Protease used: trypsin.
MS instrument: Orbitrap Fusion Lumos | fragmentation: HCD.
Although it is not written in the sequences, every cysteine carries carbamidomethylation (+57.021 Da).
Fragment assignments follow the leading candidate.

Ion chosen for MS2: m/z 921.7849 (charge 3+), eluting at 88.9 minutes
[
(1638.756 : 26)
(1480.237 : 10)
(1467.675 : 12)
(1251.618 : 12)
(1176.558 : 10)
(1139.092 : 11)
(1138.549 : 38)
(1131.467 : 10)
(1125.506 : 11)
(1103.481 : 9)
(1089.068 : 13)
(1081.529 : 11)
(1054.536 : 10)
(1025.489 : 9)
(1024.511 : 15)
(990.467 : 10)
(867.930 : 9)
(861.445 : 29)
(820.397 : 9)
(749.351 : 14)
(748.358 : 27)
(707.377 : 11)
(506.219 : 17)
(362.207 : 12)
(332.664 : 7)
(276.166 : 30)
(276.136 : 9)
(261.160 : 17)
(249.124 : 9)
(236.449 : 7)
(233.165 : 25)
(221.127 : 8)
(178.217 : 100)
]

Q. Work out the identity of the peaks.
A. 276.166 is y2 | 506.219 is y4 | 748.358 is y5 | 861.445 is y6 | 1024.511 is y7 | 1138.549 is y8 | 1251.618 is y9 | 1638.756 is y13 | 990.467 is y16^2+ | 261.160 is b2 | 362.207 is b3 | 867.930 is y14-17^2+ | 233.165 is a2 | 221.127 is internal-FT-28 | 249.124 is internal-FT | 276.136 is internal-FQ

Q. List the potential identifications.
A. LFTFQFNNLGNTDINYIK[+114.0429]DDTR
Reliability: 0.99
Could also be: n/a

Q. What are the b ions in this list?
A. b2 and b3.

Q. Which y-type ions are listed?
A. y2, y4, y5, y6, y7, y8, y9, y13 and y16.

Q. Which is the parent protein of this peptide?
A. Ubiquitin carboxyl-terminal hydrolase 15 (USP15, Q9Y4E8), residues 711 to 732.